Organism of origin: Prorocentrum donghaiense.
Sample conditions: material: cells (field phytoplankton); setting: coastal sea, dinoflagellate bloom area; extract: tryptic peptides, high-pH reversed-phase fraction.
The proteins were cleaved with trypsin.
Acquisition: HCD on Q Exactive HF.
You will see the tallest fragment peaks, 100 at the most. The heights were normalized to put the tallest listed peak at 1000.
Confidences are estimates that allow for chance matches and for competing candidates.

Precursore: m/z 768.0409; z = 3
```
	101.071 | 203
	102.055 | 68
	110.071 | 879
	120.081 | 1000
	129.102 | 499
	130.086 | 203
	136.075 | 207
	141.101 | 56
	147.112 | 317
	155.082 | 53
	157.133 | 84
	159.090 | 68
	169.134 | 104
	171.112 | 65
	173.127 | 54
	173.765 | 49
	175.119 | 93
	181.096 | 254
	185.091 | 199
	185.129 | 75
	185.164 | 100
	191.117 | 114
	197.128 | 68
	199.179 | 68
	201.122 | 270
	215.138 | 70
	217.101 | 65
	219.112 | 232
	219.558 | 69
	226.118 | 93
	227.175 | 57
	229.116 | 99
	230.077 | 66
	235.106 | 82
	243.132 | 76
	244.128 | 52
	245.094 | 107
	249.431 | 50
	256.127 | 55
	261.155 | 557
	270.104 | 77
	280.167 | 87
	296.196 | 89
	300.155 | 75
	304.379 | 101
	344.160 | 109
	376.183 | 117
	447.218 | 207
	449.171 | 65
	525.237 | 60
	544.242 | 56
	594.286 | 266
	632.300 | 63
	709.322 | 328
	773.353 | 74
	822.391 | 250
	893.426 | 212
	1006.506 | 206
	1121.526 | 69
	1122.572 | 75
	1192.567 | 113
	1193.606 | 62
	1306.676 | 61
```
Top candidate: M[+15.9949]PVESNVHSIADLALDFADNK - 0.99
PTMs: oxidation on M1
Precursor mass error: +2.7 ppm
Matched intensity: 74%
Backbone bonds with an ion: 14 of 20
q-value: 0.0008
Neutral mass: 2301.101 Da
Order not shown by the fragments: M1-P2, E4-V7, H8-I10
Peaks accounted for:
- y1, 147.112
- y2, 261.155
- y3, 376.183
- y4, 447.218
- y5, 594.286
- y6, 709.322
- y7, 822.391
- y8, 893.426
- y9, 1006.506
- y10, 1121.526
- y11, 1192.567
- b2, 245.094
- b3, 344.160
- b7, 773.353
- y1-18, 129.102
- y1-17, 130.086
- y2-17, 244.128
- b2-64, 181.096
- a2, 217.101
- int. IA-28, 157.133
- int. PV-28, 169.134
- int. SI-28, 173.127
- int. IA, 185.129
- int. FA-28, 191.117
- int. PV, 197.128
- int. SI, 201.122
- int. FA, 219.112
- int. VE, 229.116
- int. DN, 230.077
- int. IAD, 300.155
- imm(E), 102.055
- imm(H), 110.071
- imm(F), 120.081